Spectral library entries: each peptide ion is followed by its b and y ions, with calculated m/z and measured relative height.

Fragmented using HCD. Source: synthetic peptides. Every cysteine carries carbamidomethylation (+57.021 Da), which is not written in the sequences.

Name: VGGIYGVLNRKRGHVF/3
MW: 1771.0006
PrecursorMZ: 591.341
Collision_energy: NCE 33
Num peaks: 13
157.097 8 b(2)+
166.086 4 y(1)+
214.119 11 b(3)+
327.203 1 b(4)+
563.833 2 y(9)++
613.367 2 y(10)++
641.878 23 y(11)++
723.410 63 y(12)++
743.431 1 y(6)+
754.434 5 b(14)++
779.952 6 y(13)++
808.463 30 y(14)++
836.973 100 y(15)++

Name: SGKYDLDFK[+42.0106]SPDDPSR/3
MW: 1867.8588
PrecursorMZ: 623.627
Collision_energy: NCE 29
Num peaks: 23
175.119 5 y(1)+
273.156 7 b(3)+
343.659 49 y(6)++
359.204 73 y(3)+
387.175 19 y(7)++
436.219 5 b(4)+
463.716 1 b(8)++
472.228 2 y(8)++
474.231 23 y(4)+
545.762 4 y(9)++
548.769 5 b(9)++
551.246 8 b(5)+
589.258 15 y(5)+
592.285 5 b(10)++
664.330 12 b(6)+
686.310 100 y(6)+
698.325 1 b(12)++
773.342 90 y(7)+
779.357 27 b(7)+
926.425 20 b(8)+
943.448 58 y(8)+
1096.531 6 b(9)+
1183.563 4 b(10)+

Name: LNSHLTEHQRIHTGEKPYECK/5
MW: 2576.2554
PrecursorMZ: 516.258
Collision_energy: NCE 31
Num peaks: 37
147.113 20 y(1)+
228.134 25 b(2)+
307.143 54 y(2)+
315.166 5 b(3)+
348.655 68 y(5)++
412.702 6 y(6)++
436.186 16 y(3)+
452.225 24 b(4)+
477.223 4 y(7)++
505.734 8 y(8)++
506.589 4 y(12)+++
523.274 16 b(13)+++
542.282 5 b(14)+++
549.275 16 y(13)+++
556.258 20 y(9)++
585.296 10 b(15)+++
594.962 37 y(14)+++
599.249 30 y(4)+
624.788 6 y(10)++
637.976 11 y(15)+++
671.658 43 y(16)+++
681.330 4 y(11)++
696.302 100 y(5)+
709.353 70 y(17)+++
733.884 4 b(12)++
755.039 14 y(18)+++
759.380 6 y(12)++
784.408 11 b(13)++
795.400 4 b(7)+
823.409 5 y(13)++
824.397 5 y(6)+
877.440 5 b(15)++
891.939 3 y(14)++
956.460 4 y(15)++
1010.461 8 y(8)+
1060.517 3 b(9)+
1111.509 4 y(9)+

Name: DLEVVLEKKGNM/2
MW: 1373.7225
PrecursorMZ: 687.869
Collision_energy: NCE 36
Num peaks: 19
150.058 3 y(1)+
229.118 90 b(2)+
264.101 2 y(2)+
358.161 100 b(3)+
410.223 5 y(7)++
449.218 27 y(4)+
457.229 28 b(4)+
459.758 8 y(8)++
509.292 7 y(9)++
556.298 6 b(5)+
573.813 6 y(10)++
577.313 20 y(5)+
613.343 1 b(11)++
630.355 1 y(11)++
706.355 13 y(6)+
819.439 22 y(7)+
918.508 17 y(8)+
1017.576 5 y(9)+
1146.619 2 y(10)+

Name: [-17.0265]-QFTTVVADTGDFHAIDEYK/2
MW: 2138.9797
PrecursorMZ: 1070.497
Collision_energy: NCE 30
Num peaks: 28
147.113 19 y(1)+
310.176 24 y(2)+
360.155 15 b(3)+
439.219 8 y(3)+
461.203 58 b(4)+
554.246 25 y(4)+
560.271 61 b(5)+
648.299 14 y(11)++
659.340 44 b(6)+
667.330 16 y(5)+
705.812 9 y(12)++
730.377 8 b(7)+
738.367 34 y(6)+
741.331 18 y(13)++
790.865 31 y(14)++
840.399 7 y(15)++
875.426 25 y(7)+
941.447 7 y(17)++
946.452 5 b(9)+
1022.494 34 y(8)+
1137.521 8 y(9)+
1194.543 33 y(10)+
1295.590 46 y(11)+
1402.627 7 b(13)+
1410.617 54 y(12)+
1481.654 100 y(13)+
1580.723 75 y(14)+
1586.749 6 b(15)+